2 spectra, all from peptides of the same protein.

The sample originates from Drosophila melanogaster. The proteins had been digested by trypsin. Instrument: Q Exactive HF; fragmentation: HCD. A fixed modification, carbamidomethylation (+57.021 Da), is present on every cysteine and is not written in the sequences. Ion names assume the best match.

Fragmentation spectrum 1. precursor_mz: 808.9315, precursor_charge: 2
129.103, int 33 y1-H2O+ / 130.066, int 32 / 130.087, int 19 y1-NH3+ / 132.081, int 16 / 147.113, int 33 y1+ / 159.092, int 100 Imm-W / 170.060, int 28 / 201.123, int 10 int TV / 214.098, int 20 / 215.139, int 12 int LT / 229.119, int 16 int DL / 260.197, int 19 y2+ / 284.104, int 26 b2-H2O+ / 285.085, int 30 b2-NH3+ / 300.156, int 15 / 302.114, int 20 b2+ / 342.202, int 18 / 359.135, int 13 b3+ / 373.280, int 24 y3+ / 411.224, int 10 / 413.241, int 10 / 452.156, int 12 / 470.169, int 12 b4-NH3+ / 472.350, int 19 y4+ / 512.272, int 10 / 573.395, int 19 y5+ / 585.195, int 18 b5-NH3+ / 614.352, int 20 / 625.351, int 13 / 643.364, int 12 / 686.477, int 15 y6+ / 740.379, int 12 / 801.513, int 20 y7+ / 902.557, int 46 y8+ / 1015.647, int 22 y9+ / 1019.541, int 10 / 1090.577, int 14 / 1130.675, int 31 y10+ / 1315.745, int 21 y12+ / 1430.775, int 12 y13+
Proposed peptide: WN[+0.9840]GQDLTDLTVLIK
Posterior probability: 99%

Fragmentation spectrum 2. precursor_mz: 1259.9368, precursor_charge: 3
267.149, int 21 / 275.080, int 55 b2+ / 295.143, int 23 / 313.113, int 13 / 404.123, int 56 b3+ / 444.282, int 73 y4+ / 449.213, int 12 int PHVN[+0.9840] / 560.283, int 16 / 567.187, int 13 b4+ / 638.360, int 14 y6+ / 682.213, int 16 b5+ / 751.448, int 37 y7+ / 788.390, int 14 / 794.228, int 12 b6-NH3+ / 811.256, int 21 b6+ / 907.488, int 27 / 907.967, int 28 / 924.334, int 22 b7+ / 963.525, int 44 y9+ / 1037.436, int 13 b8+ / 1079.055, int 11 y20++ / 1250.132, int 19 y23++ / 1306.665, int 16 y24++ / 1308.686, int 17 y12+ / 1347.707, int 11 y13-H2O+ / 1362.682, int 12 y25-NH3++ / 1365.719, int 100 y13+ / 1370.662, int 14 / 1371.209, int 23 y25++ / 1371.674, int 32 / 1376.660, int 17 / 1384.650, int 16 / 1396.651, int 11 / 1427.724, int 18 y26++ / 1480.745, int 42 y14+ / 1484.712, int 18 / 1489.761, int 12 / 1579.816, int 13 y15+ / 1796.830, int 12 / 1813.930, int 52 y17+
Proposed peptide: NCEYDELIEINLDTLEPHVN[+0.9840]GPFTPDLGHPISK
Posterior probability: 99%

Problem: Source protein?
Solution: Aconitate hydratase, mitochondrial (mAcon1, Q9VIE8).

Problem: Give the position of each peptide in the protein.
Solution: NCEYDELIEINLDTLEPHVNGPFTPDLGHPISK (339-371), WNGQDLTDLTVLIK (582-595).

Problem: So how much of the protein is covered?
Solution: 47 of 787 residues covered (6%).